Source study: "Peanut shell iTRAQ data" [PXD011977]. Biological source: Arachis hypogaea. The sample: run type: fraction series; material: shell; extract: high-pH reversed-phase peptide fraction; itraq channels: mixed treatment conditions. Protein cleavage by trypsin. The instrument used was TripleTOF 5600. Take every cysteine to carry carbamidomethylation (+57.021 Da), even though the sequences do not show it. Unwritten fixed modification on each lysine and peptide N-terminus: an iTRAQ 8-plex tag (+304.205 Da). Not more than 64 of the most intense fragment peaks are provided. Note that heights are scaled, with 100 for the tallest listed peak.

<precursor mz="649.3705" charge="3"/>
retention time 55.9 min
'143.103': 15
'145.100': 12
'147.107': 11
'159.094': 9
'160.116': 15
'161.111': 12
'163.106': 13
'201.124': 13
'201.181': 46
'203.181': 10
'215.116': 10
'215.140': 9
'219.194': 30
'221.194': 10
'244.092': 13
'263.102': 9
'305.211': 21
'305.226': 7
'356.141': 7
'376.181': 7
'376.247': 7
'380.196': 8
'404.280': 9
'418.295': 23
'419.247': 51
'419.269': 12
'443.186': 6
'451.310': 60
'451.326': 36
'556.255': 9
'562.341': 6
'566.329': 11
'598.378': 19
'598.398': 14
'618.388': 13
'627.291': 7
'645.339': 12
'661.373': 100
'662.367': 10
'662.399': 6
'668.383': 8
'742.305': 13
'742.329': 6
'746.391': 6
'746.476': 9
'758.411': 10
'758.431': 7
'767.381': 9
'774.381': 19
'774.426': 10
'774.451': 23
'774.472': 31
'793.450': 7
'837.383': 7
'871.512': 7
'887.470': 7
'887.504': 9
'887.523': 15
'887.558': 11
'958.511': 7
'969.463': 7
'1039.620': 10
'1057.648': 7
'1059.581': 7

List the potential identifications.
LQDLLTSLCFK (confidence 0.99)

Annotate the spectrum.
451.326: y_1, 598.378: y_2, 758.411: y_3, 871.512: y_4, 1059.581: y_6, 418.295: b_1, 661.373: b_3, 774.472: b_4, 887.558: b_5, 746.476: a_4, 305.211: intact tag